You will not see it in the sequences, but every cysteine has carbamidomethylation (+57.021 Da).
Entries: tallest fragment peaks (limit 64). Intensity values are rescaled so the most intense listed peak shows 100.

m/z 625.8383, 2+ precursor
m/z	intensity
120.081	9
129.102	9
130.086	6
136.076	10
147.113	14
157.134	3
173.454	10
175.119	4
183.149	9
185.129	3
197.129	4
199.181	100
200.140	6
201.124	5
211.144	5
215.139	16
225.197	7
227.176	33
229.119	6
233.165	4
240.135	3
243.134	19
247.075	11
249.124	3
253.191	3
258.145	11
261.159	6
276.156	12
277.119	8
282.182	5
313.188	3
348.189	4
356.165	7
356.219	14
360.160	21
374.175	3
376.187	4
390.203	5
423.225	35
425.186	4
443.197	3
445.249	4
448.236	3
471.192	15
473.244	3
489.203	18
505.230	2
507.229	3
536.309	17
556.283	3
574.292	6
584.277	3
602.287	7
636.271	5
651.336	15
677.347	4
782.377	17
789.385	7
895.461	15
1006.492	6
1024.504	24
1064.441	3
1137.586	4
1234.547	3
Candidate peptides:
1) IIELMDIFEK, probability 0.99
PTMs: none; Elemental formula: C58H95N11O17S; Mass error: -0.6 ppm; Intensity explained: 77%; Backbone bonds with an ion: 9 of 9; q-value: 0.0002; From protein: Type I restriction enzyme R protein N-terminal domain-containing protein (HMPREF0397_0211, D5RAH6); Position in protein: 7-16; Species: Fusobacterium nucleatum; Measured neutral mass: 1249.662 Da
Peaks accounted for:
120.081	9	imm F
129.102	9	y1-H2O
130.086	6	y1-NH3
136.076	10	?
147.113	14	y1
157.134	3	?
173.454	10	?
175.119	4	?
183.149	9	?
185.129	3	?
197.129	4	?
199.181	100	a2
200.140	6	?
201.124	5	int. DI-CO
211.144	5	?
215.139	16	int. IE-CO
225.197	7	?
227.176	33	b2
229.119	6	int. DI
233.165	4	int. IF-CO
240.135	3	?
243.134	19	int. IE
247.075	11	int. MD
249.124	3	int. FE-CO
253.191	3	?
258.145	11	y2-H2O
261.159	6	int. IF
276.156	12	y2
277.119	8	int. FE
282.182	5	?
313.188	3	?
348.189	4	?
356.165	7	int. ELM-H2O
356.219	14	b3
360.160	21	int. LMD
374.175	3	int. ELM
376.187	4	int. DIF
390.203	5	int. IFE
423.225	35	y3
425.186	4	?
443.197	3	?
445.249	4	?
448.236	3	y7++
471.192	15	?
473.244	3	int. LMDI
489.203	18	int. ELMD
505.230	2	int. DIFE
507.229	3	int. MDIF
536.309	17	y4
556.283	3	?
574.292	6	?
584.277	3	?
602.287	7	?
636.271	5	?
651.336	15	y5
677.347	4	?
782.377	17	y6
789.385	7	?
895.461	15	y7
1006.492	6	y8-H2O
1024.504	24	y8
1064.441	3	?
1137.586	4	y9
1234.547	3	?

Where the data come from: Species: Fusobacterium nucleatum subsp. nucleatum ATCC 23726. Experimental condition: strain: ATCC 23726; material: cells; genome: NZ_CP028109.1. Protease used: trypsin. Which instrument and fragmentation? Orbitrap Fusion and HCD.